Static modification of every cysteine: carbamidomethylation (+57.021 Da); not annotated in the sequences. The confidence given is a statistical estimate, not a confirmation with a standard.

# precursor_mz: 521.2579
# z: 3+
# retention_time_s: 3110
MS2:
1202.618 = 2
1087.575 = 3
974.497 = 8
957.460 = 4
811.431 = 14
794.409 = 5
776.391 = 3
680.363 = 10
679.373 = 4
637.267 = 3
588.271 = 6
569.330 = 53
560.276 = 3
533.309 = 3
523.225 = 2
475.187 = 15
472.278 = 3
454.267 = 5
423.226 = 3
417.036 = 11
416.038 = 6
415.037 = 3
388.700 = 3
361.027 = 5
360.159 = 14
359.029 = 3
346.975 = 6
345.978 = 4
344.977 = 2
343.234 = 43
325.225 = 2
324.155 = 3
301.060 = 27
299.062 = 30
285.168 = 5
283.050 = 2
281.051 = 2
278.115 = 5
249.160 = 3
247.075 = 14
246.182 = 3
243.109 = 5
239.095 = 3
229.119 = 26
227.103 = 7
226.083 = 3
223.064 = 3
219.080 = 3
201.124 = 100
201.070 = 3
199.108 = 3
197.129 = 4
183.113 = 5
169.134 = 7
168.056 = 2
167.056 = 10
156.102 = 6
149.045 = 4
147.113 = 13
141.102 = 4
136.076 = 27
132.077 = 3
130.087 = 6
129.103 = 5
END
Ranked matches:
1. DIMDLYNQPEPVK	99%
Mods: none; Share of listed intensity explained: 73%; Bond coverage: 10 of 12; From protein: Interleukin-36 alpha (IL36A, Q9UHA7); Protein positions: 91-103; Observed mass: 1560.752 Da; Residues the ladder does not order: D1-I2, N7-Q8
Assignments:
m/z 129.103: y1-H2O+
m/z 130.087: y1-NH3+
m/z 136.076: imm. Y
m/z 147.113: y1+
m/z 169.134: internal-PV-CO
m/z 197.129: internal-PV
m/z 199.108: internal-PE-CO
m/z 201.124: a2+
m/z 219.080: internal-MD-CO
m/z 227.103: internal-PE
m/z 229.119: b2+
m/z 243.109: internal-NQ
m/z 246.182: y2+
m/z 247.075: internal-MD
m/z 278.115: internal-YN
m/z 285.168: y5++
m/z 324.155: internal-PEP
m/z 325.225: y3-H2O+
m/z 343.234: y3+
m/z 360.159: b3+
m/z 423.226: internal-PEPV
m/z 454.267: y4-H2O+
m/z 472.278: y4+
m/z 475.187: b4+
m/z 523.225: internal-MDLY
m/z 560.276: a5+
m/z 569.330: y5+
m/z 588.271: b5+
m/z 679.373: y6-H2O+
m/z 680.363: y6-NH3+
m/z 794.409: y7-NH3+
m/z 811.431: y7+
m/z 957.460: y8-NH3+
m/z 974.497: y8+
m/z 1087.575: y9+
m/z 1202.618: y10+

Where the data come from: Taxon: Homo sapiens. Proteins were proteolysed with trypsin. Fragment ions were generated by HCD.